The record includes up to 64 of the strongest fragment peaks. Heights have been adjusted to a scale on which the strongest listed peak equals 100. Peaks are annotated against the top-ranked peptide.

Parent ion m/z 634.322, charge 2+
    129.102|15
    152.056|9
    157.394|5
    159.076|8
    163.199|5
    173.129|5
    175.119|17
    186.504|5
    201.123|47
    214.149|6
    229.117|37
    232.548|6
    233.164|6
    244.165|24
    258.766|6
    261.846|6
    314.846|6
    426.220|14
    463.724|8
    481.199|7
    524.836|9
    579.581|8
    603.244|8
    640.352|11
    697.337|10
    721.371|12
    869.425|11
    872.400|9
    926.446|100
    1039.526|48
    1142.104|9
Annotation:
y1: 175.119
y3: 426.220
y5: 640.352
y7: 869.425
y8: 926.446
y8++: 463.724
y9: 1039.526
b2: 229.117
a2: 201.123
Putative peptide: DLIGNDTLNHR - confident, 99%
Calculated mass: 1266.6317 Da | Share of listed intensity explained: 62% | Bonds covered: 6 of 10 | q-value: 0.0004 | Observed mass: 1266.629 Da | Order not fixed by the main ion series: D1-L2, N5-D6, T7-L8, N9-H10

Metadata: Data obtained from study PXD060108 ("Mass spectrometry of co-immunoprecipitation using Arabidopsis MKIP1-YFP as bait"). This one is from Arabidopsis thaliana. Recorded for this sample: strain: Col-0; extract: anti-YFP co-immunoprecipitate. Digestion enzyme: trypsin. The data come from Q Exactive. The peak lists were processed by MaxQuant, which moves fragments of known charge to their 1+ m/z.